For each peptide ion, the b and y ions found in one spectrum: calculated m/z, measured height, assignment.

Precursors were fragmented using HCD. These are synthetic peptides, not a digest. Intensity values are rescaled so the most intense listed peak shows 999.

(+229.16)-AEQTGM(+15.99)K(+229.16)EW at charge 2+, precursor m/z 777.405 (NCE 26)
BEGIN PEAKS
	301.207:333 (b1)
	430.250:666 (b2)
	659.356:333 (b4)
	675.360:999 (b8²⁺)
END PEAKS

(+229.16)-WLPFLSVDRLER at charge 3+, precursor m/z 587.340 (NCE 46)
BEGIN PEAKS
	175.119:629 (y1)
	287.177:220 (y4²⁺)
	304.162:60 (y2)
	344.690:10 (y5²⁺)
	394.225:20 (y6²⁺)
	416.250:739 (b1)
	417.246:400 (y3)
	437.741:20 (y7²⁺)
	494.283:20 (y8²⁺)
	529.334:999 (b2)
	567.817:20 (y9²⁺)
	573.347:80 (y4)
	616.343:120 (y10²⁺)
	626.386:40 (b3)
	672.885:30 (y11²⁺)
	773.455:140 (b4)
	787.442:20 (y6)
	874.474:10 (y7)
	886.539:20 (b5)
	973.571:10 (b6)
	1231.679:10 (y10)
END PEAKS

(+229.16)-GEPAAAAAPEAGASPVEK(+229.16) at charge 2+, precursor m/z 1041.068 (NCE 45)
BEGIN PEAKS
	287.192:440 (b1)
	376.276:380 (y1)
	416.234:999 (b2)
	505.318:260 (y2)
	513.287:280 (b3)
	584.324:549 (b4)
	604.387:40 (y3)
	655.361:639 (b5)
	701.440:300 (y4)
	726.398:589 (b6)
	788.472:90 (y5)
	797.435:340 (b7)
	868.473:160 (b8)
	916.530:40 (y7)
	987.567:40 (y8)
	1094.568:20 (b10)
	1116.610:10 (y9)
	1213.663:30 (y10)
END PEAKS

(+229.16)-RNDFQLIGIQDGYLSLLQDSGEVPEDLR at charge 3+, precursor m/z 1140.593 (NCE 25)
BEGIN PEAKS
	175.119:124 (y1)
	288.203:999 (y2)
	558.822:155 (b7²⁺)
	615.341:196 (b3)
	629.325:917 (y5)
	643.875:155 (b9²⁺)
	707.904:103 (b10²⁺)
	728.394:206 (y6)
	765.417:989 (b11²⁺)
	875.460:268 (b13²⁺)
	914.458:103 (y8)
	932.002:402 (b14²⁺)
	975.518:206 (b15²⁺)
	1001.490:371 (y9)
	1003.552:103 (b6)
	1032.060:319 (b16²⁺)
	1088.602:505 (b17²⁺)
	1116.517:299 (y10)
	1152.631:278 (b18²⁺)
	1210.145:505 (b19²⁺)
	1244.575:340 (y11)
	1346.693:124 (b22²⁺)
	1357.659:175 (y12)
	1396.227:319 (b23²⁺)
	1557.776:134 (y14)
	1566.788:237 (b26²⁺)
END PEAKS

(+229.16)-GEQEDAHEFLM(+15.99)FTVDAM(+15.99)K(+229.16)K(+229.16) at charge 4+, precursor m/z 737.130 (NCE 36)
BEGIN PEAKS
	287.192:20 (b1)
	367.270:20 (y2²⁺)
	376.276:170 (y1)
	416.234:40 (b2)
	440.788:10 (y3²⁺)
	476.307:190 (y4²⁺)
	498.733:509 (b7²⁺)
	533.820:60 (y5²⁺)
	544.293:50 (b3)
	563.254:999 (b8²⁺)
	583.354:80 (y6²⁺)
	633.878:130 (y7²⁺)
	636.788:470 (b9²⁺)
	673.335:60 (b4)
	693.330:200 (b10²⁺)
	696.374:30 (y13³⁺)
	707.412:200 (y8²⁺)
	720.053:20 (y14³⁺)
	733.534:20 (y2)
	766.848:120 (b11²⁺)
	780.930:80 (y9²⁺)
	788.362:679 (b5)
	837.472:70 (y10²⁺)
	840.382:20 (b12²⁺)
	859.399:719 (b6)
	911.006:70 (y11²⁺)
	975.528:50 (y12²⁺)
	996.458:90 (b7)
	1066.633:30 (y5)
	1125.501:40 (b8)
	1272.569:20 (b9)
END PEAKS

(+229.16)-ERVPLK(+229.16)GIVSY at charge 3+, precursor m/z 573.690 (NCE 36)
BEGIN PEAKS
	182.081:558 (y1)
	258.161:470 (b2²⁺)
	269.113:705 (y2)
	307.695:29 (b3²⁺)
	356.221:44 (b4²⁺)
	359.213:59 (b1)
	368.182:44 (y3)
	412.763:59 (b5²⁺)
	515.314:88 (b2)
	553.345:44 (y8²⁺)
	591.392:162 (b6²⁺)
	614.382:59 (b3)
	619.903:558 (b7²⁺)
	676.445:999 (b8²⁺)
	680.929:132 (y10²⁺)
	725.979:455 (b9²⁺)
	769.495:176 (b10²⁺)
	824.519:103 (b5)
	895.545:103 (y6)
	1105.682:206 (y8)
	1204.750:44 (y9)
END PEAKS

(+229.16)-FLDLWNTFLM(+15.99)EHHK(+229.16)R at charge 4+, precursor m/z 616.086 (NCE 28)
BEGIN PEAKS
	175.119:73 (y1)
	335.222:18 (y3²⁺)
	377.239:36 (b1)
	399.224:18 (y7³⁺)
	403.751:91 (y4²⁺)
	448.247:36 (y8³⁺)
	468.272:54 (y5²⁺)
	481.929:36 (y9³⁺)
	490.323:54 (b2)
	519.943:36 (y10³⁺)
	541.790:127 (y6²⁺)
	598.332:381 (y7²⁺)
	605.350:799 (b3)
	669.436:18 (y3)
	671.866:309 (y8²⁺)
	718.434:999 (b4)
	722.390:327 (y9²⁺)
	779.411:454 (y10²⁺)
	872.451:36 (y11²⁺)
	904.513:200 (b5)
	1018.556:91 (b6)
	1119.604:18 (b7)
END PEAKS

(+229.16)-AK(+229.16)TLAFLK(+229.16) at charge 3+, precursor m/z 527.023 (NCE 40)
BEGIN PEAKS
	301.207:200 (b1)
	329.736:210 (b2²⁺)
	376.276:729 (y1)
	380.260:599 (b3²⁺)
	436.802:729 (b4²⁺)
	472.321:999 (b5²⁺)
	489.360:569 (y2)
	545.855:559 (b6²⁺)
	602.397:240 (b7²⁺)
	636.428:559 (y3)
	639.931:170 (y7²⁺)
	658.465:60 (b2)
	707.465:609 (y4)
	759.513:130 (b3)
	820.549:220 (y5)
	872.597:150 (b4)
	921.597:240 (y6)
	943.634:250 (b5)
	1090.703:190 (b6)
	1203.786:70 (b7)
END PEAKS

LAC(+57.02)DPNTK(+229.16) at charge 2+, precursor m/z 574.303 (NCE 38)
BEGIN PEAKS
	185.128:140 (b2)
	344.713:300 (y4²⁺)
	345.159:100 (b3)
	376.276:200 (y1)
	460.186:50 (b4)
	477.323:210 (y2)
	591.366:210 (y3)
	688.419:999 (y4)
	803.446:140 (y5)
	963.477:50 (y6)
END PEAKS